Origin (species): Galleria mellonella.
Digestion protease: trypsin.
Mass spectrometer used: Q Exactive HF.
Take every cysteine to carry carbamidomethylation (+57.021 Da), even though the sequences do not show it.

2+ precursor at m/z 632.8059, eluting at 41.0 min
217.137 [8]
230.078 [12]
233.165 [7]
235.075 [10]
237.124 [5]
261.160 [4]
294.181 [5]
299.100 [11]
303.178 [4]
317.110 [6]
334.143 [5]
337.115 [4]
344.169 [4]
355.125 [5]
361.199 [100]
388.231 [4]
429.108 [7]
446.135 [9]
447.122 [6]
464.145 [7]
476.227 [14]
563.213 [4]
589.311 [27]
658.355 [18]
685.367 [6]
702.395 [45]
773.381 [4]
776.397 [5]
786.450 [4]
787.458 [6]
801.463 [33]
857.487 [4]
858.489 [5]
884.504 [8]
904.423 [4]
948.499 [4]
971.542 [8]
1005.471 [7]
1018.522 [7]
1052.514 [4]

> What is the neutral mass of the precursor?
It is 1263.597 Da, since (m/z − 1.00728) × 2 gives that value.

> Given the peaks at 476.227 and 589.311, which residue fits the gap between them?
The step is 113.084; leucine or isoleucine (L/I) has residue mass 113.084 and matches it.

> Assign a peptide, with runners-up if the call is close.
DNSM(ox)VIIDWR
ID confidence: firm

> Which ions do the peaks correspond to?
230.078 b2 | 235.075 int. SM(ox) | 299.100 b3-H2O | 317.110 b3 | 334.143 int. SM(ox)V | 344.169 y2-NH3 | 361.199 y2 | 446.135 b4-H2O | 447.122 b4-NH3 | 464.145 b4 | 476.227 y3 | 563.213 b5 | 589.311 y4 | 685.367 y5-NH3 | 702.395 y5 | 801.463 y6 | 884.504 y7-CH4SO | 948.499 y7

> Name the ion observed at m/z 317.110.
m/z 317.110 = b3; the first 3 residues (DNS), charge 1+.